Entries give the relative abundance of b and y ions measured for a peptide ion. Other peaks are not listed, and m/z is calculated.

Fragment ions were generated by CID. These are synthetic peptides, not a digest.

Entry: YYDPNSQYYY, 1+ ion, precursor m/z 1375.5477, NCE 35
peak 636.2664 / 1 y4, peak 653.2566 / 3 b5, peak 723.2985 / 2 y5,
peak 740.2886 / 4 b6, peak 868.3472 / 48 b7, peak 934.3941 / 47 y7,
peak 1031.4105 / 74 b8, peak 1049.4210 / 18 y8, peak 1194.4739 / 100 b9

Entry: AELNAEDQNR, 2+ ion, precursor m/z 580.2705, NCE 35
peak 175.1190 / 3 y1, peak 201.0870 / 21 b2, peak 289.1619 / 11 y2,
peak 314.1711 / 13 b3, peak 417.2205 / 21 y3, peak 423.6887 / 3 y7++,
peak 428.2140 / 16 b4, peak 480.2307 / 100 y8++, peak 499.2511 / 29 b5,
peak 532.2474 / 45 y4, peak 544.7520 / 4 y9++, peak 628.2937 / 11 b6,
peak 661.2900 / 71 y5, peak 732.3271 / 56 y6, peak 743.3206 / 11 b7,
peak 846.3701 / 55 y7, peak 871.3792 / 3 b8, peak 959.4541 / 24 y8,
peak 985.4221 / 3 b9

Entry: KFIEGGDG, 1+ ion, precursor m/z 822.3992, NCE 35
peak 305.1092 / 5 y4, peak 389.2547 / 14 b3, peak 434.1518 / 10 y5,
peak 518.2973 / 27 b4, peak 547.2358 / 22 y6, peak 575.3188 / 13 b5,
peak 632.3402 / 21 b6, peak 694.3043 / 19 y7, peak 747.3672 / 100 b7

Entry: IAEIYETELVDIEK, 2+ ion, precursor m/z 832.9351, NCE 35
peak 276.1554 / 6 y2, peak 314.1711 / 19 b3, peak 389.2395 / 9 y3,
peak 427.2551 / 13 b4, peak 504.2664 / 76 y4, peak 538.2795 / 1 y9++,
peak 590.3184 / 12 b5, peak 603.3348 / 34 y5, peak 619.8112 / 2 y10++,
peak 676.3532 / 1 y11++, peak 716.4189 / 32 y6, peak 719.3610 / 15 b6,
peak 740.8745 / 9 y12++, peak 776.3931 / 2 y13++, peak 820.4087 / 4 b7,
peak 845.4615 / 25 y7, peak 946.5092 / 54 y8, peak 949.4513 / 18 b8,
peak 1062.5354 / 25 b9, peak 1075.5518 / 58 y9, peak 1161.6038 / 49 b10,
peak 1238.6151 / 100 y10, peak 1276.6307 / 10 b11, peak 1351.6991 / 21 y11,
peak 1389.7148 / 8 b12, peak 1480.7417 / 9 y12, peak 1518.7573 / 5 b13,
peak 1551.7788 / 2 y13

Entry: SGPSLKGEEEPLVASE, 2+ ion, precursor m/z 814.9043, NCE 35
peak 235.0925 / 2 y2, peak 306.1296 / 10 y3, peak 405.1980 / 5 y4,
peak 442.2296 / 7 b5, peak 443.2193 / 1 b9++, peak 507.7405 / 2 b10++,
peak 518.2820 / 1 y5, peak 556.2669 / 7 b11++, peak 570.3246 / 7 b6,
peak 594.2932 / 2 y11++, peak 612.8090 / 32 b12++, peak 615.3348 / 53 y6,
peak 627.3461 / 3 b7, peak 662.3432 / 90 b13++, peak 697.8618 / 100 b14++,
peak 741.3777 / 58 b15++, peak 742.8776 / 11 y14++, peak 744.3774 / 11 y7,
peak 756.3887 / 10 b8, peak 771.3883 / 1 y15++, peak 873.4200 / 4 y8,
peak 885.4312 / 18 b9, peak 1002.4626 / 1 y9, peak 1014.4738 / 79 b10,
peak 1059.4840 / 8 y10, peak 1111.5266 / 3 b11, peak 1187.5790 / 6 y11,
peak 1224.6107 / 29 b12, peak 1300.6631 / 1 y12, peak 1323.6791 / 65 b13,
peak 1394.7162 / 9 b14

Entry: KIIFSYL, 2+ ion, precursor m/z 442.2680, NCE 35
peak 132.1019 / 12 y1, peak 242.1863 / 6 b2, peak 295.1652 / 17 y2,
peak 355.2704 / 52 b3, peak 376.7207 / 19 b6++, peak 382.1973 / 19 y3,
peak 502.3388 / 24 b4, peak 529.2657 / 60 y4, peak 589.3708 / 23 b5,
peak 642.3497 / 31 y5, peak 752.4341 / 100 b6, peak 755.4338 / 2 y6

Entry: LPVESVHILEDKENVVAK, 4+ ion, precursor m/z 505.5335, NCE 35
peak 211.1441 / 3 b2, peak 381.7109 / 7 b7++, peak 394.2372 / 1 y7++,
peak 419.9065 / 1 y11+++, peak 438.2529 / 10 b8++, peak 451.7507 / 4 y8++,
peak 465.5928 / 3 y12+++, peak 494.7949 / 3 b9++, peak 497.2681 / 3 b13+++,
peak 527.6263 / 4 y14+++, peak 559.3162 / 4 b10++, peak 570.6404 / 6 y15+++,
peak 572.8140 / 12 y10++, peak 601.3280 / 3 b16+++, peak 603.6633 / 49 y16+++,
peak 616.8297 / 1 b11++, peak 625.3555 / 3 b6, peak 629.3561 / 9 y11++,
peak 636.0142 / 100 y17+++, peak 659.3723 / 1 y6, peak 697.8856 / 3 y12++,
peak 762.4145 / 3 b7, peak 790.9358 / 7 y14++, peak 855.4570 / 7 y15++,
peak 904.9913 / 1 y16++

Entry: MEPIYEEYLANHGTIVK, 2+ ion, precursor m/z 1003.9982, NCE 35
peak 358.1431 / 1 b3, peak 359.2653 / 2 y3, peak 460.3130 / 2 y4,
peak 471.2272 / 2 b4, peak 517.3344 / 5 y5, peak 634.2905 / 3 b5,
peak 654.3933 / 6 y6, peak 687.3566 / 1 y12++, peak 763.3331 / 3 b6,
peak 768.4363 / 15 y7, peak 824.8692 / 2 b14++, peak 825.4303 / 3 y14++,
peak 839.4734 / 21 y8, peak 873.9567 / 100 y15++, peak 881.4113 / 2 b15++,
peak 892.3757 / 4 b7, peak 930.9455 / 3 b16++, peak 938.4780 / 5 y16++,
peak 952.5574 / 12 y9, peak 1055.4390 / 4 b8, peak 1115.6207 / 10 y10,
peak 1168.5231 / 6 b9, peak 1239.5602 / 3 b10, peak 1244.6633 / 10 y11,
peak 1353.6031 / 1 b11, peak 1373.7059 / 10 y12, peak 1490.6620 / 4 b12,
peak 1536.7693 / 8 y13, peak 1547.6835 / 3 b13, peak 1648.7312 / 1 b14,
peak 1649.8534 / 4 y14, peak 1746.9061 / 1 y15, peak 1761.8153 / 2 b15,
peak 1860.8837 / 2 b16

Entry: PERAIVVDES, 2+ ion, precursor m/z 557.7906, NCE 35
peak 235.0925 / 6 y2, peak 350.1194 / 11 y3, peak 383.2037 / 11 b3,
peak 440.7480 / 56 b8++, peak 449.1878 / 22 y4, peak 454.2408 / 6 b4,
peak 505.2693 / 94 b9++, peak 509.2642 / 6 y9++, peak 548.2562 / 100 y5,
peak 567.3250 / 22 b5, peak 666.3933 / 44 b6, peak 765.4617 / 72 b7,
peak 880.4887 / 39 b8